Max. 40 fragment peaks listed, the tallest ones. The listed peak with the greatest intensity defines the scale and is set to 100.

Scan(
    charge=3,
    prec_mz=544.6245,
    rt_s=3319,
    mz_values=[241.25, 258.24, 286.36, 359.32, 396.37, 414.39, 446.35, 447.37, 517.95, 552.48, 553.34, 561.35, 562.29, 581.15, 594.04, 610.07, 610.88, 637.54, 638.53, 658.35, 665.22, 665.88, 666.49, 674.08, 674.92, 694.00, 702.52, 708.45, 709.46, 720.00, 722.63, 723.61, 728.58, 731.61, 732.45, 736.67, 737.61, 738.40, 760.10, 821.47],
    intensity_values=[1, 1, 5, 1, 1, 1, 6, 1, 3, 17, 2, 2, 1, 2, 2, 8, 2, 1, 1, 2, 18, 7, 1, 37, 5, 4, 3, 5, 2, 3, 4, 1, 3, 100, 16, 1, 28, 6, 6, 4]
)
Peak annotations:
y4 446.35
y5 +D 561.35
y6 +F 708.45
y7 +L 821.47
y10(2+) +GPK 552.48
y11(2+) +D 610.07
y12(2+) +Q 674.08
y13(2+) +D 731.61
b10(2+) 594.04
b12(2+) +SL 694.00
y4 13C 447.37
y6 13C 709.46
What it could be:
- (+57.02)-IDQDGPKLFDSLVK - 55%
- ID(+57.02)QDGPKLFDSLVK - 15%
The doubt is over which residue is modified.
Measured neutral mass: 1630.852 Da

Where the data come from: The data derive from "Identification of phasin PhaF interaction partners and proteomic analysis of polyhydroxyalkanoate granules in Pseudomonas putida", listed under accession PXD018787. The analysed material came from Pseudomonas putida KT2440. Experimental condition: strain: KT2440; material: soluble cell lysate, Ni-Sepharose eluate; treatment: His6-PhaF bait pull-down; medium: M63 nitrogen-limited minimal medium with 15 mM sodium octanoate; time: 24 hours; extract: Ni-Sepharose affinity elution. The digesting enzyme was trypsin. Mass spectrometer: LTQ Orbitrap Velos. Fragmentation method: CID. The fragment scans are low resolution (about ±0.5 m/z).